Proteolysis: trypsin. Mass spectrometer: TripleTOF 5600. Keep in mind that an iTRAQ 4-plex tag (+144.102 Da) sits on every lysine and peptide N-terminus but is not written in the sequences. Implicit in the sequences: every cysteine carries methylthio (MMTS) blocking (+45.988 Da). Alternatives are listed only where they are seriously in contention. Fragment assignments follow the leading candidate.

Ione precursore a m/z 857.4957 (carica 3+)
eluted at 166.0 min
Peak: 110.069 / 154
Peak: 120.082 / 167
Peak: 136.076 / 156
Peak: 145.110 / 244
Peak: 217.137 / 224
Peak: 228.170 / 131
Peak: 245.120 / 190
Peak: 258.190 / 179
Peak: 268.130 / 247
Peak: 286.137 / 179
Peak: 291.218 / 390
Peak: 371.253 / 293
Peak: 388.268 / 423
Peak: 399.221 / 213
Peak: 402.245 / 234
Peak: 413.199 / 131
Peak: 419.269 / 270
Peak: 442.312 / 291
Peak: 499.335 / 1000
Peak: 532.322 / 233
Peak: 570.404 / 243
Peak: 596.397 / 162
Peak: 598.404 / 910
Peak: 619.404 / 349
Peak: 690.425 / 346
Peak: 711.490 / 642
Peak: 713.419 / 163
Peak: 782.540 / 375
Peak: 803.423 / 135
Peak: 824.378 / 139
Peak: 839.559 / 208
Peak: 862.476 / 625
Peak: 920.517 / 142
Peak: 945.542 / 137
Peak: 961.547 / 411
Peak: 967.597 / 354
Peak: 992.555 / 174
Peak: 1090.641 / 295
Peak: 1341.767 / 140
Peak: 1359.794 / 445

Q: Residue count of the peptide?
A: Peptide length = 23 residues.

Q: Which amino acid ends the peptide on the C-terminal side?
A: Lysine (K)

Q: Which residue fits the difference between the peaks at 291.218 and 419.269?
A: The residue matching the gap of 128.051 is glutamine (Q), residue mass 128.059.

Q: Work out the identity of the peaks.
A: y1 +K 291.218, y2 +Q 419.269, y5 +ASL 690.425, y7 +GD 862.476, y8 +V 961.547, b1 +L 258.190, b3 +LA 442.312, b4 +G 499.335, b5 +V 598.404, b6 +L 711.490, b7 +A 782.540, b8 +G 839.559, b9 +Q 967.597, y2-NH3 402.245, y12-H2O 1341.767, PST-H2O internal 268.130, PST internal 286.137, PSTL internal 399.221, immonium F 120.082, cleaved tag 145.110

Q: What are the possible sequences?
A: LLAGVLAGQPFPSTLVGDASLQK (99%)